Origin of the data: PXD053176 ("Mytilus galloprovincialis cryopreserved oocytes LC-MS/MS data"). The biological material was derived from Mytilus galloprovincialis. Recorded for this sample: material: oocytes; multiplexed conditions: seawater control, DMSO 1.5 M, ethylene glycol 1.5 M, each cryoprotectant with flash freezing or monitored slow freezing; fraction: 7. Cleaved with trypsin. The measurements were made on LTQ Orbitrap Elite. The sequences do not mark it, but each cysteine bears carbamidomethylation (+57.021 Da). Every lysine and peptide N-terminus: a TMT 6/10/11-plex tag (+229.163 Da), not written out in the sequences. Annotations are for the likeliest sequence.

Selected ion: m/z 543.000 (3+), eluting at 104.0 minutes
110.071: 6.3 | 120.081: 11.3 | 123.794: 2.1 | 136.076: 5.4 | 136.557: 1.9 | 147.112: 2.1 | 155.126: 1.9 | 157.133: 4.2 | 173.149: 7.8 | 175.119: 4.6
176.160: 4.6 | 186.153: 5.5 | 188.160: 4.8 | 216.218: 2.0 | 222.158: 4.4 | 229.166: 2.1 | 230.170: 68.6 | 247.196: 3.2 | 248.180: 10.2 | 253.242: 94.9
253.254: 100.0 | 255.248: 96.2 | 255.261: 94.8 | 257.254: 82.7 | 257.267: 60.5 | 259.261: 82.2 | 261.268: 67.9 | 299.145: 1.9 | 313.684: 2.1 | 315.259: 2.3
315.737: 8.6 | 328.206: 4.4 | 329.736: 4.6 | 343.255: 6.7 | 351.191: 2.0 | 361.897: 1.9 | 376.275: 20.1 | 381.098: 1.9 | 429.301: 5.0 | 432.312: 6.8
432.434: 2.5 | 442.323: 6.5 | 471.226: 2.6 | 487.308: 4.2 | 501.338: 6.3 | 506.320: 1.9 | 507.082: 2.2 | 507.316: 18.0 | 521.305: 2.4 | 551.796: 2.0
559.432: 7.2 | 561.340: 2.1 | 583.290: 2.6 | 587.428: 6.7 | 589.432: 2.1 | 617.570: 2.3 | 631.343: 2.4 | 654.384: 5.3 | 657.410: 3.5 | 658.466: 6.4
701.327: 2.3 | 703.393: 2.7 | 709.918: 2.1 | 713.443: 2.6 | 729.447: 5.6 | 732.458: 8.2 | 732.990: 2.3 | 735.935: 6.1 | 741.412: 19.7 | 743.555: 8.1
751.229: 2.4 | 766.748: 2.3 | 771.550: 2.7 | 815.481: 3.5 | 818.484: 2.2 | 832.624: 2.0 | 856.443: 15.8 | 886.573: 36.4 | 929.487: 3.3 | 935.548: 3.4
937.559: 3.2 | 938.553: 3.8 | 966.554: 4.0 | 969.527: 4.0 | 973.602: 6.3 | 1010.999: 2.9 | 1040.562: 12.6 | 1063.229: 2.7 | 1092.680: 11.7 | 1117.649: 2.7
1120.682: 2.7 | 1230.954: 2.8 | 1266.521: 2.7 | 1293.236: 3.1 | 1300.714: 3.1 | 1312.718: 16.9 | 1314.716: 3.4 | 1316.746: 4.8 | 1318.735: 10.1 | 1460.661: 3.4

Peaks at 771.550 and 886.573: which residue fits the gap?
The separation is 115.023, consistent with aspartate (D) at residue mass 115.027.

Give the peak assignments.
y(1) +K = 376.28; y(2) +M = 507.32; y(3) +F = 654.38; y(4) +S = 741.41; y(5) +D = 856.44; y(6) +I = 969.53; y(7) +A = 1040.56; b(1) +K = 587.43; b(2) +A = 658.47; b(2)^2 = 329.74; b(3) +I = 771.55; b(4) +D = 886.57; b(5) +S = 973.60; b(5)^2 = 487.31; b(6) +F = 1120.68; a(1) = 559.43; a(3) = 743.56; a(6) = 1092.68; immonium F = 120.08; tag ion = 230.17

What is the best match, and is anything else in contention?
KAIDSFMK
Confidence: 0.99

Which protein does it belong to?
Phosphatidic acid phosphatase type 2/haloperoxidase domain-containing protein (MGAL_10B072157, A0A8B6G195), residues 26 to 33.